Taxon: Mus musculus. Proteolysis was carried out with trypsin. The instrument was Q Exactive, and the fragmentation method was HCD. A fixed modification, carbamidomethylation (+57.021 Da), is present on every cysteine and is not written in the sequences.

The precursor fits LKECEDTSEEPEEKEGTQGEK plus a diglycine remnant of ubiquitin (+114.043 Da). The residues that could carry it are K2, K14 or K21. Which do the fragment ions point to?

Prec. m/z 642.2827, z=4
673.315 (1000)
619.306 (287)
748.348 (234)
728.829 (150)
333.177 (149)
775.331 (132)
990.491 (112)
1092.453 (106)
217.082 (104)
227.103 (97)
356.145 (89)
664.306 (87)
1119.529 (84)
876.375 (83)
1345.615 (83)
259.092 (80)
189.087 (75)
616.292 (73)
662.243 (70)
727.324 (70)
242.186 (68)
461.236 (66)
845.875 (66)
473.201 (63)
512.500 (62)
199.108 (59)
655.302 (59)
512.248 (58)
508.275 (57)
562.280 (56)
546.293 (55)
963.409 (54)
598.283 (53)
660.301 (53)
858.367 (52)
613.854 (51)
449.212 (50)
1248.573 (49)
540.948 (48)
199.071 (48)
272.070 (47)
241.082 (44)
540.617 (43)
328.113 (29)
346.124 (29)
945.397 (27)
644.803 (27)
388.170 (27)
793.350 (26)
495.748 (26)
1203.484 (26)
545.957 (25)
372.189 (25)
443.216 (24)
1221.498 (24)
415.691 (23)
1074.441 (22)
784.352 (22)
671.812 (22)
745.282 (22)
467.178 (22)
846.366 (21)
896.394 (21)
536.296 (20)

site: K14 | peptide: LKECEDTSEEPEEK(+114.04)EGTQGEK. The signal assigned to y3+ at 333.177, y6+ at 619.306 and y7+ at 748.348 is compatible with K14 and not with K21. For y11++ at 673.315, b6+ at 775.331 and y8+ at 990.491, K14 gives a match and placement on K2 gives none.

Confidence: confident, 99%
What each peak is: int. TS at 189.087, int. DT-H2O at 199.071, int. EP-CO at 199.108, int. DT at 217.082, int. EP at 227.103, int. EE-H2O at 241.082, b2+ at 242.186, int. EE at 259.092, int. EDT-H2O at 328.113, y3+ at 333.177, int. EDT at 346.124, int. EEP at 356.145, int. EK(+114.04) at 372.189, b6++ at 388.170, y11+++ at 449.212, y4+ at 461.236, b8-H2O++ at 473.201, y8++ at 495.748, y5+ at 562.280, int. PEEK(+114.04) at 598.283, y6+ at 619.306, b5+ at 660.301, y11-H2O++ at 664.306, y11++ at 673.315, int. PEEK(+114.04)E at 727.324, y12-H2O++ at 728.829, y7+ at 748.348, b6+ at 775.331, int. PEEK(+114.04)EG at 784.352, y13-H2O++ at 793.350, y14++ at 845.875, b7-H2O+ at 858.367, b7+ at 876.375, y15++ at 896.394, b8-H2O+ at 945.397, b8+ at 963.409, y8+ at 990.491, b9-H2O+ at 1074.441, b9+ at 1092.453, y9+ at 1119.529, b10-H2O+ at 1203.484, b10+ at 1221.498, y10+ at 1248.573, y11+ at 1345.615